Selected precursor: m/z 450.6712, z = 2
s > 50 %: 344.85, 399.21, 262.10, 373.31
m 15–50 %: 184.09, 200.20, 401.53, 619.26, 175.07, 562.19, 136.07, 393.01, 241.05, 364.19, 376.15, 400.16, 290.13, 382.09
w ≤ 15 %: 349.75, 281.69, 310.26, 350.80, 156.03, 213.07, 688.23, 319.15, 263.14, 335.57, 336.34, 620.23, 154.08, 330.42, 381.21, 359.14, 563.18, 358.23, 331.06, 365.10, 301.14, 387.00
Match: GGS[Phospho]GYHSR (99%)
Molecular formula: C33H50N13O15P
Bond coverage: 5 of 7
Protein match: Serine/arginine repetitive matrix protein 2 (Srrm2, Q8BTI8)
Fragment annotation: 175.07 y1, 262.10 y2, 399.21 y3, 562.19 y4, 281.69 y4^2, 619.26 y5, 310.26 y5^2, 381.21 y3-18, 301.14 y5-18^2, 688.23 y6-98, 344.85 y6-98^2, 373.31 y7-98^2, 184.09 b3-98, 241.05 b4-98, 136.07 imm(Y), 400.16 y3 iso1, 563.18 y4 iso1, 620.23 y5 iso1

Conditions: Sample species: Mus musculus. Experimental condition: material: endothelial cells; extract: phosphopeptide enrichment, TiO2. Note that the instrument was Orbitrap Fusion Lumos. Low-resolution MS/MS; allow 0.5 m/z on fragment masses.